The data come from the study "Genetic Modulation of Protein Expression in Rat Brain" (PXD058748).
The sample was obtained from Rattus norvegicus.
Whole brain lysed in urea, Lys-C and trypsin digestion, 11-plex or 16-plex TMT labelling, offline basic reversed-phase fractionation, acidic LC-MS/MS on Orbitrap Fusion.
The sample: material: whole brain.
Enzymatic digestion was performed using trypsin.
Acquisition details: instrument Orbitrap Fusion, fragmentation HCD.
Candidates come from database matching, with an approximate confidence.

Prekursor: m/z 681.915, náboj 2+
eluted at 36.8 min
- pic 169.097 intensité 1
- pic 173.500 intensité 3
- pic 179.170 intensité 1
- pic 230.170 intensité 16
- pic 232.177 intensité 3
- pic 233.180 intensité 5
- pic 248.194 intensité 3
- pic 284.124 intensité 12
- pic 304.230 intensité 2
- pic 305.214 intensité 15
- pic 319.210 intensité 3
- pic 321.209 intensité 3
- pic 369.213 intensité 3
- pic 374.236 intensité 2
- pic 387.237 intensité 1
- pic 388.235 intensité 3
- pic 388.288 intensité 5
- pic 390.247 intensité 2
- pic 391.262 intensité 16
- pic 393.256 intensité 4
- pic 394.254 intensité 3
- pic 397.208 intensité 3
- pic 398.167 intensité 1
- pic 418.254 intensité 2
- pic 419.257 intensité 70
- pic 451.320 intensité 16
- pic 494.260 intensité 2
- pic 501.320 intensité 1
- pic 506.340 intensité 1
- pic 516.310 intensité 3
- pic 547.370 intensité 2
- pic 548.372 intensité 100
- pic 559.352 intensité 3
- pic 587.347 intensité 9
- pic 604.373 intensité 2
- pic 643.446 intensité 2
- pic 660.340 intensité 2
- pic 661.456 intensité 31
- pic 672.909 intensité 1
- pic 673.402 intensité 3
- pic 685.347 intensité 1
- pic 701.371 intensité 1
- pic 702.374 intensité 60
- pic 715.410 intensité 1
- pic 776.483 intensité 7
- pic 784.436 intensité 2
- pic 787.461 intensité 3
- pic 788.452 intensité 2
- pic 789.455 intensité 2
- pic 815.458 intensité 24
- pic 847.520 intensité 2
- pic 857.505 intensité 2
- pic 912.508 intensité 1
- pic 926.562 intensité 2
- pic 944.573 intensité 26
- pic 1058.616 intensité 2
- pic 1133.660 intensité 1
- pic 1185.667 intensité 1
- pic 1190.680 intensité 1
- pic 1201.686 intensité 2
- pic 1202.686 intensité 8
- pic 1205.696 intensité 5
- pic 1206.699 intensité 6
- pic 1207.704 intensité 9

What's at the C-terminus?
Lysine, written K.

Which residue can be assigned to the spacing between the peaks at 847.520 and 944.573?
Gap: 97.053 | Match: proline (P) | Residue mass: 97.053

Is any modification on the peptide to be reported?
Yes. The peptide carries the following: a TMTpro tag on the N-terminus and a TMTpro tag on K7.

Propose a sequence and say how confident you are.
[TMTpro]-NPADLPK[TMTpro] [99%]

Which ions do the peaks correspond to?
internal PA 169.10 | internal PAD 284.12 | cleaved tag 305.21 | a1 391.26 | internal PADL 397.21 | b1 419.26 | y1 451.32 | internal PADLP 494.26 | b2 516.31 | y2 548.37 | a3 559.35 | b3 587.35 | y3-H2O 643.45 | y3 661.46 | precursor-H2O++ 672.91 | precursor-NH3++ 673.40 | b4-NH3 685.35 | b4 702.37 | y4 776.48 | a5 787.46 | b5 815.46 | y5 847.52 | b6 912.51 | y6-H2O 926.56 | y6 944.57

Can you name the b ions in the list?
b1, b2, b3, b4, b5 and b6.

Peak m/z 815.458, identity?
What appears at m/z 815.458 is b5, namely the first 5 residues (NPADL), charge 1+.

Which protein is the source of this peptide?
Elongation factor 2 (Eef2, P05197), residues 513 to 519.